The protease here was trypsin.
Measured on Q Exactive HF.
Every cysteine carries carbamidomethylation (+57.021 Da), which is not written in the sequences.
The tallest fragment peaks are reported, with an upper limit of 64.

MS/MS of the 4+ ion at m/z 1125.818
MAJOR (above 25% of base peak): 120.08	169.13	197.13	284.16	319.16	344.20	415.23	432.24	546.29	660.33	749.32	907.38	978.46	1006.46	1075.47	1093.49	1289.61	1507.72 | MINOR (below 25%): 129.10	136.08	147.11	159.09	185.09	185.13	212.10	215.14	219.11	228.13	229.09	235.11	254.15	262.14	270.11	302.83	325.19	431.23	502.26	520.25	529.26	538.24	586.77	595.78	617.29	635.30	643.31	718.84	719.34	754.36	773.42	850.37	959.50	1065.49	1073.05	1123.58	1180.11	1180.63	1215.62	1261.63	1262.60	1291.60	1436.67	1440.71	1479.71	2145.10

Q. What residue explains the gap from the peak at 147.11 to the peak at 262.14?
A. The match is aspartate (D): gap 115.03, residue mass 115.03.

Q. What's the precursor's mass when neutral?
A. A neutral mass of 4499.243 Da follows from (m/z − 1.00728) × 4.

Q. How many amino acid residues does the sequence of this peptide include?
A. The peptide has 40 residues.

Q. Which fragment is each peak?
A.
ion	m/z
y1	147.11
y2	262.14
y3	319.16
y4	432.24
y5	546.29
y6	660.33
y7	773.42
y8	959.50
y18	2145.10
y18²⁺	1073.05
y19²⁺	1123.58
y20²⁺	1180.11
y25²⁺	1440.71
b4	520.25
b6	749.32
b7	850.37
b8	907.38
b9	1006.46
b10	1093.49
b11²⁺	595.78
b12	1289.61
b13	1436.67
b13²⁺	718.84
b14	1507.72
b14²⁺	754.36
y1-H2O	129.10
y5-NH3	529.26
y6-NH3	643.31
y10-NH3²⁺	617.29
b10-H2O	1075.47
b10-H2O²⁺	538.24
b11-H2O²⁺	586.77
a9	978.46
a10	1065.49
a14	1479.71
int. PV-CO	169.13
int. SP	185.09
int. AL	185.13
int. PV	197.13
int. PN	212.10
int. IT	215.14
int. FA	219.11
int. NI	228.13
int. NN	229.09
int. FS	235.11
int. VSP	284.16
int. PNI	325.19
int. PVF	344.20
int. PVFA	415.23
int. SPVF	431.23
imm(F)	120.08
imm(Y)	136.08
imm(W)	159.09
b13²⁺ isotope	719.34

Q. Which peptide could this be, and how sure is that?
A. RFSENDTGVSPVFALGTEYAITPNIATRLEYQWINNIGDK (confidence 0.99)